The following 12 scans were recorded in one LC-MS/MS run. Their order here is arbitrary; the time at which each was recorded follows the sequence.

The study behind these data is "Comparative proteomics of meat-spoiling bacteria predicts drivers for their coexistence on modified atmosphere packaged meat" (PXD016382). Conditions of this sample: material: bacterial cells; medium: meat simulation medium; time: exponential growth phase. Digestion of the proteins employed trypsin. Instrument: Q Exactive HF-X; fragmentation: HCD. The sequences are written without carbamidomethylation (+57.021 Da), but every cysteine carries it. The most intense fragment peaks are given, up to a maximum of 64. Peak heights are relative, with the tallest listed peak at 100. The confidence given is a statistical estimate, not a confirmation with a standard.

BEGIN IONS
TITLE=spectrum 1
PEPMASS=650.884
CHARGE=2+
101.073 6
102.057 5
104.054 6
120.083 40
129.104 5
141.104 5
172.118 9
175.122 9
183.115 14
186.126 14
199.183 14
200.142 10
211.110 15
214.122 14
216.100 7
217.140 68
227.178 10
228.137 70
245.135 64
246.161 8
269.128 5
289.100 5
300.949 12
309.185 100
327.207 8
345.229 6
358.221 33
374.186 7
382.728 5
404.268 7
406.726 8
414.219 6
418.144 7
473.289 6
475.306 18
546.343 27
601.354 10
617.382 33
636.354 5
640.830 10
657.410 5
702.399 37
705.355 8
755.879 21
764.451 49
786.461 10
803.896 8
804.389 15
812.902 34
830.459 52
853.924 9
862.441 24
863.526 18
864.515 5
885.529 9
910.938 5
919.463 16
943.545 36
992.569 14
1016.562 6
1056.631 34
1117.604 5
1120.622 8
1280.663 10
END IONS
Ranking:
1) MILLQTQQVAR, 0.99
Interpreted peaks:
217.140 a2
245.135 b2
830.459 y7
702.399 y6
943.545 y8
1056.631 y9
358.221 b3
601.354 y5
175.122 y1
246.161 y2
406.726 y7-H2O 2+
345.229 y3
104.054 imm(M)
473.289 y4
101.073 imm(Q)
Probably mixed in: INVNTECQEVFAAATRK (3+, m/z 651.00): b2 228.137, b3 327.207, y3 404.268, y4 475.306, y5 546.343, y6 617.382, y7 764.451, y8 863.526, y9 992.569, y10 1120.622, y11 1280.663
RT: 46.0 min

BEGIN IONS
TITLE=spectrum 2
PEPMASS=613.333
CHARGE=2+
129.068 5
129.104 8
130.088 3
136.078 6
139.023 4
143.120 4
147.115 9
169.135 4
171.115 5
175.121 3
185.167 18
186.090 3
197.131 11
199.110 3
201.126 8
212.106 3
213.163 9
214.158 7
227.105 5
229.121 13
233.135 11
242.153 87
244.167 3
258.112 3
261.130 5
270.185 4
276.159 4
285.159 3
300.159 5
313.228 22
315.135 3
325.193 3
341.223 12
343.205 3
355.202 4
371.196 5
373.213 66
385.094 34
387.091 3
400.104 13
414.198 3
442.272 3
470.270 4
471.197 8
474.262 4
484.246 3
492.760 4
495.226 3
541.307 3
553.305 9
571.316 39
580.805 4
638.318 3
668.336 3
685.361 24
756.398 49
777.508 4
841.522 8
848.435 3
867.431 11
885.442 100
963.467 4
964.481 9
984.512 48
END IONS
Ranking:
1) AGLVEANPTPEK, 0.99
Interpreted peaks:
885.442 y8
242.153 b3
373.213 y3
756.398 y7
984.512 y9
571.316 y5
685.361 y6
313.228 a4
185.167 internal LV-CO
229.121 internal VE
341.223 b4
867.431 y8-H2O
213.163 internal LV
553.305 y5-H2O
147.115 y1
129.104 y1-H2O
201.126 internal VE-CO
214.158 a3
171.115 internal GL
300.159 internal VEA
227.105 internal PE
129.068 b2
474.262 y4
470.270 b5
143.120 internal GL-CO
355.202 y3-H2O
270.185 internal GLV
492.760 y9 2+
276.159 y2
130.088 y1-NH3
199.110 internal PT
541.307 b6
484.246 y9-NH3 2+
668.336 y6-NH3
186.090 internal AN
212.106 internal NP
442.272 a5
638.318 b7-NH3
315.135 internal EAN
RT: 33.8 min

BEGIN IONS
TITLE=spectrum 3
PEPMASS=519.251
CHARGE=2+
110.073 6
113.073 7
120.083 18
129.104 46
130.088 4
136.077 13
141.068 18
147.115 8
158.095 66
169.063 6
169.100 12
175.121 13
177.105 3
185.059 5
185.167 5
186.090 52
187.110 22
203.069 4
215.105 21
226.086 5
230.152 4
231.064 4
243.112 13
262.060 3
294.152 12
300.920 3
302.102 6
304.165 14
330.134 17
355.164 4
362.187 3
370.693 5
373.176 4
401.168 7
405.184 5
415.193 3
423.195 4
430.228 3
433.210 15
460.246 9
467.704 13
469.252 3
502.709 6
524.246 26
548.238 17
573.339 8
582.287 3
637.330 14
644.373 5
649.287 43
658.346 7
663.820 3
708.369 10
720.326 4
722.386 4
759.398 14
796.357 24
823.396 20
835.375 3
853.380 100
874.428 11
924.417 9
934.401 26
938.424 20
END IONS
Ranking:
1) VDDAITEM[Oxidation]K, 0.99
Interpreted peaks:
129.104 y1-H2O
524.246 y4
187.110 a2
215.105 b2
823.396 y7
938.424 y8
330.134 b3
637.330 y5
759.398 y7-CH4SO
294.152 y2
874.428 y8-CH4SO
708.369 y6
460.246 y4-CH4SO
147.115 y1
401.168 b4
302.102 internal DDA
405.184 y3-H2O
644.373 y6-CH4SO
423.195 y3
230.152 y2-CH4SO
373.176 a4
130.088 y1-NH3
Probably mixed in: NAGFTDEER (2+, m/z 519.74): y1 175.121, b2 186.090, b3 243.112, y2 304.165, y3 433.210, y4 548.238, y5 649.287, y6 796.357, y7 853.380, y8 924.417
RT: 28.6 min

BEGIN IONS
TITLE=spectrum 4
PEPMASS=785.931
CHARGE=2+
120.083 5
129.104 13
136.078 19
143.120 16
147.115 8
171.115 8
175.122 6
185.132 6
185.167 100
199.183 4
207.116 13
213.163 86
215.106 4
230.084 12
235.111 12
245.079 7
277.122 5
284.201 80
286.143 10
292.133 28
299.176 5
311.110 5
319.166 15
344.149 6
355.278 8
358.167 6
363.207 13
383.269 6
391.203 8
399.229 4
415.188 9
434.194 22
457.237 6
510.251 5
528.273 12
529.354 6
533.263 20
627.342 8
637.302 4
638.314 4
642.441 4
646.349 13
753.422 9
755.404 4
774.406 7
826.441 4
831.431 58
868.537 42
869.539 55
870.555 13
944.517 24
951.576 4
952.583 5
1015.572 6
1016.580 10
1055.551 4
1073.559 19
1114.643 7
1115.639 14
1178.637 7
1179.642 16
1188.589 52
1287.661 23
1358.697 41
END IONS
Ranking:
1) VIAVDELGQIVDGDK, 0.99
Interpreted peaks:
185.167 a2
213.163 b2
284.201 b3
831.431 y8
1188.589 y11
1358.697 y13
944.517 y9
1287.661 y12
434.194 y4
533.263 y5
1073.559 y10
143.120 internal AV-CO
319.166 y3
129.104 y1-H2O
646.349 y6
286.143 internal AVD
415.188 internal AVDE
355.278 a4
171.115 internal AV
147.115 y1
627.342 b6
245.079 internal DE
774.406 y7
383.269 b4
344.149 internal VDE
185.132 internal IA
457.237 internal VDEL
358.167 internal DEL
299.176 internal LGQ
399.229 internal IAVD
1055.551 y10-H2O
215.106 internal VD
Probably mixed in: AYGVYM[Oxidation]PELGLLAR (2+, m/z 784.92): y1 175.122, b2 235.111, b3 292.133, b4 391.203, y5 529.354, y6 642.441, y8 868.537, y9 1015.572, y10 1178.637
RT: 56.3 min

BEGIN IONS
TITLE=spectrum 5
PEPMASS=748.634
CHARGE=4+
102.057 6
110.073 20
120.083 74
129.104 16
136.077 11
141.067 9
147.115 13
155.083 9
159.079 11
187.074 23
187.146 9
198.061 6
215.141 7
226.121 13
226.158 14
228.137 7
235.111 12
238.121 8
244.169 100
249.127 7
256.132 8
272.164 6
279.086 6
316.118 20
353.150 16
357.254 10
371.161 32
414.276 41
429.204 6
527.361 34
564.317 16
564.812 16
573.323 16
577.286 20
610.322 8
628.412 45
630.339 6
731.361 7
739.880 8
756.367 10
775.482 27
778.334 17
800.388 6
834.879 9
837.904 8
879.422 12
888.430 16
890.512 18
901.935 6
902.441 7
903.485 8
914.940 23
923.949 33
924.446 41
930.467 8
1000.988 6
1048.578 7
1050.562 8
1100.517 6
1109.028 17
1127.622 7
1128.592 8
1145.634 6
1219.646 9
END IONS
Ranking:
1) ADELNKEQFDALHYTAPGTDFTIGLPK, 0.99
Interpreted peaks:
244.169 y2
120.083 imm(F)
628.412 y6
924.446 b16 2+ iso1
414.276 y4
527.361 y5
923.949 b16 2+
371.161 internal PGTD
775.482 y7
914.940 b16-H2O 2+
187.074 b2
110.073 imm(H)
316.118 b3
890.512 y8
1109.028 b20 2+
129.104 y1-H2O
573.323 y11 2+
564.812 y11-NH3 2+
564.317 y11-H2O 2+
888.430 b15 2+
226.158 y2-H2O
147.115 y1
226.121 internal APG
879.422 b15-H2O 2+
159.079 a2
136.077 imm(Y)
357.254 y3
756.367 b13 2+
155.083 internal PG
187.146 internal TI-CO
837.904 b14 2+
256.132 internal PGT
238.121 internal PGT-H2O
215.141 internal TI
249.127 internal FT
1048.578 y10
228.137 internal LN
1127.622 y11-H2O
1100.517 b20-NH3 2+
1000.988 b18 2+
800.388 b7
272.164 internal TIG
102.057 imm(E)
429.204 b4
1145.634 y11
RT: 55.0 min

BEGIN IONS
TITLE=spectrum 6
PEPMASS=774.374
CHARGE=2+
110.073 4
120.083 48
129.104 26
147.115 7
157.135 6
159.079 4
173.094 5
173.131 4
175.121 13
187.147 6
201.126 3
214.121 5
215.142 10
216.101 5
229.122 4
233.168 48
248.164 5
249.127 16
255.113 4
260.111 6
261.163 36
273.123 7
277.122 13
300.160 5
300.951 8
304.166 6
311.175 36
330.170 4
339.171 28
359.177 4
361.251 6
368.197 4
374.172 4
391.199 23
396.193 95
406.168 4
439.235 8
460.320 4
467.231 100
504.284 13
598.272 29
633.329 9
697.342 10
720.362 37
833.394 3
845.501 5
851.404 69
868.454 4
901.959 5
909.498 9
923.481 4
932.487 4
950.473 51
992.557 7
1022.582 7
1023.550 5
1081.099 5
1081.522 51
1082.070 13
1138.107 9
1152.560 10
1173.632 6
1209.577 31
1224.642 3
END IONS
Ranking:
1) [Gln->pyro-Glu]-QAGVGAMVMSEISER, 0.99
Interpreted peaks:
467.231 b6
396.193 b5
851.404 y7
950.473 y8
1081.522 y9
720.362 y6
311.175 a4
1209.577 y11
598.272 b7
339.171 b4
391.199 y3
175.121 y1
504.284 y4
1152.560 y10
697.342 b8
633.329 y5
439.235 a6
304.166 y2
260.111 internal GAM
214.121 internal GVG
374.172 y3-NH3
359.177 internal VGAM
330.170 internal SEI
173.131 internal IS-CO
368.197 a5
201.126 internal IS
833.394 y7-H2O
RT: 60.6 min

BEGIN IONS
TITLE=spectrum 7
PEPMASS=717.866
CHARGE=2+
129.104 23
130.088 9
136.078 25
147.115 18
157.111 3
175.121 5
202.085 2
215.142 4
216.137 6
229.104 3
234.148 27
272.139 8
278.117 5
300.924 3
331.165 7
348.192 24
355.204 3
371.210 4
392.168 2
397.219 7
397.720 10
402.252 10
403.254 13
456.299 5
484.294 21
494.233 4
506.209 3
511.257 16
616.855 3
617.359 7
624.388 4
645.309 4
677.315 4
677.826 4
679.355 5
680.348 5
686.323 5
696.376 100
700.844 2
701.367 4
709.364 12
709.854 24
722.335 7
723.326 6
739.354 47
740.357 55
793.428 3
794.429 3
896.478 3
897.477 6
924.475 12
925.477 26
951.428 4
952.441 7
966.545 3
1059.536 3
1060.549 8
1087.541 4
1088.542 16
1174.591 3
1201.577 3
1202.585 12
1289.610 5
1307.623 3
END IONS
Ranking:
1) RDVLPDPMYNSK, 0.99
Interpreted peaks:
696.376 b6
739.354 y6
234.148 y2
136.078 imm(Y)
348.192 y3
129.104 y1-H2O
484.294 b4
147.115 y1
511.257 y4
924.475 b8
130.088 y1-NH3
272.139 b2
331.165 y3-NH3
397.219 b7 2+
216.137 y2-H2O
679.355 b6-NH3
278.117 internal YN
456.299 a4
1087.541 b9
494.233 y4-NH3
371.210 b3
951.428 y8
896.478 a8
1059.536 a9
793.428 b7
1201.577 b10
229.104 internal PM
392.168 internal PMY
202.085 internal NS
RT: 40.9 min

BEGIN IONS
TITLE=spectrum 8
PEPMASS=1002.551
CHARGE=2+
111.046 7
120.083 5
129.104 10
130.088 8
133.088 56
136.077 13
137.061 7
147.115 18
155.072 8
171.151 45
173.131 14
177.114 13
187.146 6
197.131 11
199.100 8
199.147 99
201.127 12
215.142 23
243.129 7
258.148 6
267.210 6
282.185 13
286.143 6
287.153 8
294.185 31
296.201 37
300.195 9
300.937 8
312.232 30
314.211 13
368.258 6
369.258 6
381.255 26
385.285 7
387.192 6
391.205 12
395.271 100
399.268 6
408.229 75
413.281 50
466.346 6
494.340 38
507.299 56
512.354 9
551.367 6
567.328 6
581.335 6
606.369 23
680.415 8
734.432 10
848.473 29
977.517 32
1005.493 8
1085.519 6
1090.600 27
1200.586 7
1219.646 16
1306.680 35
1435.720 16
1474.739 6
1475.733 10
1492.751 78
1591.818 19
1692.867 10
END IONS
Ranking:
1) VVLTVGESELENQVVNFK, 0.99
Interpreted peaks:
395.271 b4-H2O
199.147 b2
1492.751 y13
408.229 y3
507.299 y4
413.281 b4
171.151 a2
494.340 b5-H2O
296.201 internal VLT-H2O
1306.680 y11
977.517 y8
294.185 y2
312.232 b3
848.473 y7
1090.600 y9
606.369 y5
215.142 internal LT
1591.818 y14
147.115 y1
1435.720 y12
1219.646 y10
173.131 internal TV-CO
314.211 internal VLT
201.127 internal TV
391.205 y3-NH3
197.131 internal LT-H2O
1692.867 y15
129.104 y1-H2O
734.432 y6
1475.733 y13-NH3
512.354 b5
130.088 y1-NH3
385.285 a4
551.367 b6-H2O
187.146 internal LT-CO
286.143 internal VGE
258.148 internal TVG
1474.739 y13-H2O
387.192 internal TVGE
120.083 imm(F)
RT: 56.4 min

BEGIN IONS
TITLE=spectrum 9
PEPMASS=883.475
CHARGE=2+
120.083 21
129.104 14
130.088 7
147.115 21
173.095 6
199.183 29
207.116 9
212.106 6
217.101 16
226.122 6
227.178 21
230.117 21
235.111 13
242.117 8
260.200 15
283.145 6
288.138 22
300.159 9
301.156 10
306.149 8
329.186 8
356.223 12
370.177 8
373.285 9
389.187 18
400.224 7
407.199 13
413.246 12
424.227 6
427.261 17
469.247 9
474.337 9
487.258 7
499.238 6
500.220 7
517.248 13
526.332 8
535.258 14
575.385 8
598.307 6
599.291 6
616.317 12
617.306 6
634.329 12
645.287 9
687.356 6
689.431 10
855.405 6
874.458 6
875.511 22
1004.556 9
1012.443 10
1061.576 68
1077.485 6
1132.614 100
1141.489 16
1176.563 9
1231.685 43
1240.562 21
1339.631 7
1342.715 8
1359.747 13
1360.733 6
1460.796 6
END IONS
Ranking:
1) FSATQVAGEWNTTLIK, 0.99
Interpreted peaks:
1132.614 y10
1061.576 y9
1231.685 y11
288.138 b3-H2O
875.511 y7
147.115 y1
120.083 imm(F)
230.117 internal TQ
389.187 b4-H2O
217.101 b2-H2O
260.200 y2
129.104 y1-H2O
535.258 b5
517.248 b5-H2O
1359.747 y12
407.199 b4
235.111 b2
616.317 b6-H2O
634.329 b6
301.156 internal ATQ
689.431 y6
373.285 y3
207.116 a2
474.337 y4
1004.556 y8
329.186 internal TQV
575.385 y5
1342.715 y12-NH3
306.149 b3
400.224 internal ATQV
130.088 y1-NH3
283.145 internal ATQ-H2O
874.458 prec-H2O 2+
173.095 internal AT
212.106 internal TQ-H2O
617.306 b6-NH3
687.356 b7-H2O
1460.796 y13
Probably mixed in: LIEAVVETDEELM[Oxidation]MK (2+, m/z 883.44): b2 227.178, b3 356.223, b4 427.261, b5 526.332, y8 1012.443, y9 1141.489, y10 1240.562, y11 1339.631
RT: 54.9 min

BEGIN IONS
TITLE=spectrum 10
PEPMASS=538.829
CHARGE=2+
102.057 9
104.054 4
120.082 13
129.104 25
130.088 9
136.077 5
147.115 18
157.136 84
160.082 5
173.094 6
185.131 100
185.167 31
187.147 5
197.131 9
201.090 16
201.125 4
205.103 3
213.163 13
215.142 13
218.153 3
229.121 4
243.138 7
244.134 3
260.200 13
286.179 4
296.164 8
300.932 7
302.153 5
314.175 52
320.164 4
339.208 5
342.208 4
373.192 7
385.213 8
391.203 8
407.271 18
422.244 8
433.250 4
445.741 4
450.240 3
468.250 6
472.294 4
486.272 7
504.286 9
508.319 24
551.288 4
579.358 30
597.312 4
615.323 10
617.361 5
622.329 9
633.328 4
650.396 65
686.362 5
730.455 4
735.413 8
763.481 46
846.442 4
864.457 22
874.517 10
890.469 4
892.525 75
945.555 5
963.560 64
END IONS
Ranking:
1) IAELAATFIK, 0.99
Interpreted peaks:
185.131 b2
157.136 a2
892.525 y8
650.396 y6
963.560 y9
314.175 b3
763.481 y7
579.358 y5
129.104 y1-H2O
508.319 y4
147.115 y1
407.271 y3
201.090 internal AE
215.142 internal EL-CO
260.200 y2
120.082 imm(F)
874.517 y8-H2O
102.057 imm(E)
130.088 y1-NH3
391.203 internal AATF
296.164 b3-H2O
385.213 internal AELA
243.138 internal EL
173.094 internal AT
302.153 internal ATF-H2O
945.555 y9-H2O
286.179 a3
433.250 internal ATFI
320.164 internal ATF
244.134 internal AAT
Probably mixed in: IVELAEGFAK (2+, m/z 538.81): b2 213.163, y2 218.153, b3 342.208, y4 422.244, y5 551.288, y6 622.329, y7 735.413, y8 864.457
RT: 52.6 min

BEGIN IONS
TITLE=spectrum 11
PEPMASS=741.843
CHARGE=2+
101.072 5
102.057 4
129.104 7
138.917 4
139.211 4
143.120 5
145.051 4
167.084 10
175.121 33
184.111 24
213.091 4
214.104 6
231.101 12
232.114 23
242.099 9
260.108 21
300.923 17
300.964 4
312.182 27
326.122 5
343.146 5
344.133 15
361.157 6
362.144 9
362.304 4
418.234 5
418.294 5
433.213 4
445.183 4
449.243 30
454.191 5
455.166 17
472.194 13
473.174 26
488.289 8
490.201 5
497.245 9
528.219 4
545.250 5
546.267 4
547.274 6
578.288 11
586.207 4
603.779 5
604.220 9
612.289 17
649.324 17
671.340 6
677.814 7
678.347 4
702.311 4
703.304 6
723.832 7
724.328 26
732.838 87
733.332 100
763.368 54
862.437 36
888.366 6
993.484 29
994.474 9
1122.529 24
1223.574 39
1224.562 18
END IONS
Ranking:
1) QMTEMVNAEHHR, 0.99
Interpreted peaks:
733.332 prec-NH3 2+
732.838 prec-H2O 2+
763.368 y6
1223.574 y10
862.437 y7
175.121 y1
449.243 y3
993.484 y8
312.182 y2
473.174 b4-NH3
1122.529 y9
232.114 a2
260.108 b2
649.324 y5
612.289 y10 2+
344.133 b3-NH3
472.194 b4-H2O
231.101 internal TE
578.288 y4
242.099 b2-H2O
497.245 y8 2+
604.220 b5-NH3
362.144 internal MTE
677.814 y11 2+
888.366 b8-NH3
361.157 b3
101.072 a1
603.779 y10-NH3 2+
490.201 b4
343.146 b3-H2O
213.091 internal TE-H2O
102.057 imm(E)
702.311 b6-H2O
RT: 27.4 min

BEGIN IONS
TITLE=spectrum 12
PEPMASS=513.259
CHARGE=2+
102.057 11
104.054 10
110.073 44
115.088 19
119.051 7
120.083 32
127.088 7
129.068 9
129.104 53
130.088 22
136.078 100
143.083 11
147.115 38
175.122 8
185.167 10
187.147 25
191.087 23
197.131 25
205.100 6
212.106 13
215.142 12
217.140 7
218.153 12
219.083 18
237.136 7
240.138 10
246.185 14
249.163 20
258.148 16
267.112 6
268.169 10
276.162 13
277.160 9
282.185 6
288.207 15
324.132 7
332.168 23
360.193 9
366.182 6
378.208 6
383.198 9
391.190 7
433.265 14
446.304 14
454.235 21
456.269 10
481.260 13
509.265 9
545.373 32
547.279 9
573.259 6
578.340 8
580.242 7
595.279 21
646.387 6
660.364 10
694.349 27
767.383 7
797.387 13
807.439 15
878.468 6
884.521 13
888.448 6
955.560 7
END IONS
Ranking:
1) M[Oxidation]AIVGFDEK, 0.99
Interpreted peaks:
129.104 y1-H2O
147.115 y1
120.083 imm(F)
694.349 y6
191.087 a2
332.168 b3
130.088 y1-NH3
595.279 y5
219.083 b2
258.148 y2-H2O
807.439 y7
276.162 y2
481.260 prec-CH4SO 2+
102.057 imm(E)
104.054 imm(M)
268.169 b3-CH4SO
391.190 y3
878.468 y8
RT: 40.6 min